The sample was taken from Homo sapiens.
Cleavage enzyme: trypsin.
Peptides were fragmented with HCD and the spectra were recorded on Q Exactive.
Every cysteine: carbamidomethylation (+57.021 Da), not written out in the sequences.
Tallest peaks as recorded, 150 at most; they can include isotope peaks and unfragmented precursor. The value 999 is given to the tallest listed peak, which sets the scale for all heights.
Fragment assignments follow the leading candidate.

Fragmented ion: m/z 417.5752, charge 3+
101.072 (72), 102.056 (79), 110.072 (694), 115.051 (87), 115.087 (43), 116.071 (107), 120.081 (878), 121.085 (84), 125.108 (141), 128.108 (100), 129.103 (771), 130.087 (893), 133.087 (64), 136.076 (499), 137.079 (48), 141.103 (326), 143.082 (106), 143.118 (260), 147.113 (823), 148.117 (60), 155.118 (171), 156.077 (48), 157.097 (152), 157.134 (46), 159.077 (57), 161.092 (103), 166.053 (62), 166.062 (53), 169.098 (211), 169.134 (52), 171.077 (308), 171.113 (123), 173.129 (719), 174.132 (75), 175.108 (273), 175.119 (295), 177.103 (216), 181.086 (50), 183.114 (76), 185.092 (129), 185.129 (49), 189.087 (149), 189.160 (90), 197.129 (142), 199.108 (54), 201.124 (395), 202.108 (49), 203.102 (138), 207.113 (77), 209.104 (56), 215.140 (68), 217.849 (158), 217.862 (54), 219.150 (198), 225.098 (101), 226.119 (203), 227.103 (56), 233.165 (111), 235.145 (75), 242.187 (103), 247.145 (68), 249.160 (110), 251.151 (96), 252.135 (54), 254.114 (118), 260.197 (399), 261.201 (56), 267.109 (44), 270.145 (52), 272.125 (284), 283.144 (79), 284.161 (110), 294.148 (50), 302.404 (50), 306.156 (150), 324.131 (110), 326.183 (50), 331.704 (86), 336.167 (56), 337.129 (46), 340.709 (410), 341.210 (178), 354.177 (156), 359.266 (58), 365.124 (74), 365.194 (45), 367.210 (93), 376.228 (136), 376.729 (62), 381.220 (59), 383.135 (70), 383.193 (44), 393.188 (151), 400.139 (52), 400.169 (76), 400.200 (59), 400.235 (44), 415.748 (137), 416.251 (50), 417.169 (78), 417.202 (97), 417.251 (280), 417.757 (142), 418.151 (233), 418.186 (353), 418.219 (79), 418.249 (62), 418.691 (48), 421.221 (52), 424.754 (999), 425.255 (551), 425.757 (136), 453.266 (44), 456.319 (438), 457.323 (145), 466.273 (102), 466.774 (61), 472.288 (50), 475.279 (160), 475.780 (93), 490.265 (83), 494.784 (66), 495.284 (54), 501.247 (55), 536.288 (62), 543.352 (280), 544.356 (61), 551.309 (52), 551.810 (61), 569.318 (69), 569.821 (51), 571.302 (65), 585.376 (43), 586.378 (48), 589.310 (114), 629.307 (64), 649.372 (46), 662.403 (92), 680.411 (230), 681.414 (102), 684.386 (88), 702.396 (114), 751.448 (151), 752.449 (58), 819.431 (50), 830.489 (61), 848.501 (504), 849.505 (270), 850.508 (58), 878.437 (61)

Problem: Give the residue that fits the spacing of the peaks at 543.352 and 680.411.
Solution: Delta = 137.059; match: histidine (H) (residue mass 137.059).

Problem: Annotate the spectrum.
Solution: immonium H at 110.072 | y1-H2O at 129.103 | y1-NH3 at 130.087 | int(PA-CO) at 141.103 | y1 at 147.113 | y1 M+1 at 148.117 | int(SP-CO) at 157.097 | int(ST-CO) at 161.092 | int(PA) at 169.098 | int(PV-CO) at 169.134 | int(ST-H2O) at 171.077 | int(TP-CO) at 171.113 | a2 at 173.129 | a2 M+1 at 174.132 | int(TT-CO) at 175.108 | b2-H2O at 183.114 | int(SP) at 185.092 | int(ST) at 189.087 | int(PV) at 197.129 | int(TP) at 199.108 | b2 at 201.124 | int(TT) at 203.102 | int(AH) at 209.104 | int(HS) at 225.098 | y2-H2O at 242.187 | int(TPA-H2O) at 252.135 | y2 at 260.197 | y2 M+1 at 261.201 | int(TPA) at 270.145 | b3-H2O at 284.161 | int(PAH) at 306.156 | y6-H2O²⁺ at 331.704 | y6²⁺ at 340.709 | y6²⁺ M+1 at 341.210 | y3 at 359.266 | y7²⁺ at 376.228 | y7²⁺ M+1 at 376.729 | int(PAHS) at 393.188 | y8-H2O²⁺ at 415.748 | y8-H2O²⁺ M+1 at 416.251 | int(HSPV) at 421.221 | y8²⁺ at 424.754 | y8²⁺ M+1 at 425.255 | y8²⁺ M+2 at 425.757 | y4 at 456.319 | y4 M+1 at 457.323 | y9-H2O²⁺ at 466.273 | y9-H2O²⁺ M+1 at 466.774 | y9²⁺ at 475.279 | y9²⁺ M+1 at 475.780 | y5 at 543.352 | y5 M+1 at 544.356 | y11²⁺ at 569.318 | y11²⁺ M+1 at 569.821 | int(PAHSPV) at 589.310 | y6-H2O at 662.403 | y6 at 680.411 | y6 M+1 at 681.414 | y7 at 751.448 | y7 M+1 at 752.449 | y8-H2O at 830.489 | y8 at 848.501 | y8 M+1 at 849.505 | y8 M+2 at 850.508

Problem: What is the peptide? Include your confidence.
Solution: LSTTPAHSPVLK (99%)

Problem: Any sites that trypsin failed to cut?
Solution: No missed cleavages.

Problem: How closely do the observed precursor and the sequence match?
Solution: Using the theoretical m/z of 417.5750, one obtains an error of +0.6 ppm.

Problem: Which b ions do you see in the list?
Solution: b2.

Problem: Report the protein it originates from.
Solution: Angiomotin-like protein 1 (AMOTL1, Q8IY63), residues 899 to 910.